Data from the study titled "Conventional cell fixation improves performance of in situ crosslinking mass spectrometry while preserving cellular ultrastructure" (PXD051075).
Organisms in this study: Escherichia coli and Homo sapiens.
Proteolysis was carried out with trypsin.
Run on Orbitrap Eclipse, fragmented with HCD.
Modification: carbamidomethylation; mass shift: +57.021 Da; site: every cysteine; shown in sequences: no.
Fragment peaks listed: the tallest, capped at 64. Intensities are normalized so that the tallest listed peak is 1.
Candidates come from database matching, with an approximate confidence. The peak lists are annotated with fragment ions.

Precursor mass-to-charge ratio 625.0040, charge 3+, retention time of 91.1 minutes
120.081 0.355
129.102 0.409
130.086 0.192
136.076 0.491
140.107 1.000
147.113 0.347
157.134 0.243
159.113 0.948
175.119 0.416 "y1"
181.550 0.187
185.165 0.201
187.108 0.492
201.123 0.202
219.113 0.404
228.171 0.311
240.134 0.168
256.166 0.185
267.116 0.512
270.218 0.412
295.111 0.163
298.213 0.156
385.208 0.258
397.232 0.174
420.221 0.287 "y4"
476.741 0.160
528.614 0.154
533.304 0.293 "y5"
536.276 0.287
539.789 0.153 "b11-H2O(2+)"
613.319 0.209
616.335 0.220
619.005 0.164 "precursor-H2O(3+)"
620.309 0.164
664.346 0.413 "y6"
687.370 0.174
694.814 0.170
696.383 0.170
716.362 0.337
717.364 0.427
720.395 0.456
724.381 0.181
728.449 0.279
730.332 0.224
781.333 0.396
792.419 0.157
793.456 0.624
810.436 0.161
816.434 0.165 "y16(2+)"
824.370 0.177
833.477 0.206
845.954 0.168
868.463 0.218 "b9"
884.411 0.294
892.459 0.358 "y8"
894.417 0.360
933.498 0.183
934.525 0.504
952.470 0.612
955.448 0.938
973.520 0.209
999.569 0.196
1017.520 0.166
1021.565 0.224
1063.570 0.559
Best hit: QISRPSAAGIN[+0.9840]LMIGSTR
ID confidence: fairly high
Modified residues: deamidation on N11
Theoretical neutral mass: 1871.9887 Da
Mass error: +0.8 ppm
Intensity explained: 12%
Bond coverage: 7 of 17
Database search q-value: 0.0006
Protein match: ATP-dependent RNA helicase A (DHX9, Q08211)
Protein's organism: Homo sapiens
Stretches of unproven order: Q1-I2, S3-G9, N11-L12, G15-T17